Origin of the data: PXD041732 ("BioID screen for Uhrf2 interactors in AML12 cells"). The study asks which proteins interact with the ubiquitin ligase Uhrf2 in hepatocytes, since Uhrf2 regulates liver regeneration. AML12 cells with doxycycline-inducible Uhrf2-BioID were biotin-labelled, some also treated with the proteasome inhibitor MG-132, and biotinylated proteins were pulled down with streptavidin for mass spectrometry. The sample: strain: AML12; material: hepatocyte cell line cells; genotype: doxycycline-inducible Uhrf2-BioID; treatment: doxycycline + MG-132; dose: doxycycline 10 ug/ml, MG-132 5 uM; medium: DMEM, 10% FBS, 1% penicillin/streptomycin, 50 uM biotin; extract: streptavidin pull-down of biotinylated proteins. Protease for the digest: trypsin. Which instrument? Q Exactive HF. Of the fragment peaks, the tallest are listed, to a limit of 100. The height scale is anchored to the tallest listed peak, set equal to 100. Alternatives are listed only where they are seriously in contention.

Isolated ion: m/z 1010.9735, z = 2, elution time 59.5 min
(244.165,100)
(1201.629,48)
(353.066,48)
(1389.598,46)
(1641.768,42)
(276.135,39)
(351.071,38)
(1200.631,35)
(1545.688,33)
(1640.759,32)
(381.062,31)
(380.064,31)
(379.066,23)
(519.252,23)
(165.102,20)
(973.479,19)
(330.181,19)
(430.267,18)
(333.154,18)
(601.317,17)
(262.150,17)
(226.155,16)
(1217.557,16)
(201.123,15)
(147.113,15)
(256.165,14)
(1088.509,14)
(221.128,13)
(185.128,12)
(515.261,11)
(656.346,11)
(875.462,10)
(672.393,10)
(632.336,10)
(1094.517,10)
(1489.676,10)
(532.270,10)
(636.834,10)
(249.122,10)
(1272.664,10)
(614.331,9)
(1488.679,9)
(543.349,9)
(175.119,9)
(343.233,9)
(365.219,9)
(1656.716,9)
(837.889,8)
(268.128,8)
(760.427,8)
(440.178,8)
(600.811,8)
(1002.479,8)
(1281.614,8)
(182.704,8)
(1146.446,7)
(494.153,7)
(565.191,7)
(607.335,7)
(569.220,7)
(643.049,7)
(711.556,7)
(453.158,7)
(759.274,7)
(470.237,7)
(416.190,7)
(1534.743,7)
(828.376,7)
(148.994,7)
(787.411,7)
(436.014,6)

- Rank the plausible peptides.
  VTFQGVGDEDGEDEISVPK (0.99)

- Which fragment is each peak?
  147.11 y1; 244.17 y2; 343.23 y3; 430.27 y4; 543.35 y5; 672.39 y6; 787.41 y7; 973.48 y9; 1088.51 y10; 1217.56 y11; 1389.60 y13; 1488.68 y14; 1545.69 y15; 201.12 b2; 632.34 b6; 226.16 y2-H2O; 1656.72 y16-NH3; 828.38 y16-H2O++; 330.18 b3-H2O; 515.26 b5-H2O; 614.33 b6-H2O; 333.15 int(FQG); 1489.68 y14 isotope

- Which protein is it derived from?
  CD2 antigen cytoplasmic tail-binding protein 2 (Cd2bp2, Q9CWK3), residues 6 to 24.

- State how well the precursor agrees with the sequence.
  Computed m/z 1010.9709, giving +2.5 ppm error.